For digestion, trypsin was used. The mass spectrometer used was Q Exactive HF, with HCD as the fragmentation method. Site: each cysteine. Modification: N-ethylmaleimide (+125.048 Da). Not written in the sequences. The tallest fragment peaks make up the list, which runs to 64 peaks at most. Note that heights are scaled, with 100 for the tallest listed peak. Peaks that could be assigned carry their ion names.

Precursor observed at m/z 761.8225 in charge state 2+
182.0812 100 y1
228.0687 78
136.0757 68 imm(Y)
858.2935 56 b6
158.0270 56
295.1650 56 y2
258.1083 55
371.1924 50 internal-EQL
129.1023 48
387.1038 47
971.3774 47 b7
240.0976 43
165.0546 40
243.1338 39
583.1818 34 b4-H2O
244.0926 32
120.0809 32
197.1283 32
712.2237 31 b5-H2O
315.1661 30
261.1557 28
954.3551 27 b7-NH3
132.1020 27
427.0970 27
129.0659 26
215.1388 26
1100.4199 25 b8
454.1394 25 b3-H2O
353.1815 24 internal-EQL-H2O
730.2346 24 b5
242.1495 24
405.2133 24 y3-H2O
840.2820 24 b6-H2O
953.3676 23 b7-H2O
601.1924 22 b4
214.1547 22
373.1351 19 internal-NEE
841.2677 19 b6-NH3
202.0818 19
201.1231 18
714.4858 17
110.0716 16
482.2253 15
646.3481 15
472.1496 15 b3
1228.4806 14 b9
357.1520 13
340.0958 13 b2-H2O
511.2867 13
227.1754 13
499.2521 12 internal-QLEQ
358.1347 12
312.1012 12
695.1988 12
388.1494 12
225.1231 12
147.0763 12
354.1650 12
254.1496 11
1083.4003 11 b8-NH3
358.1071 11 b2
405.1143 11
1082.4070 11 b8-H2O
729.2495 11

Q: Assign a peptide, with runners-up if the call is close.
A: ECNEEQLEQIY
Conf.: 99%
Lower-ranked matches: none found

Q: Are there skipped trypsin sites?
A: Missed sites: 0.

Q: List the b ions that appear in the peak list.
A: b2, b3, b4, b5, b6, b7, b8 and b9.

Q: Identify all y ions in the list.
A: y1 and y2.

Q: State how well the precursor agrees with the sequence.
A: The calculated value is m/z 761.8219, and the resulting error is +0.7 ppm.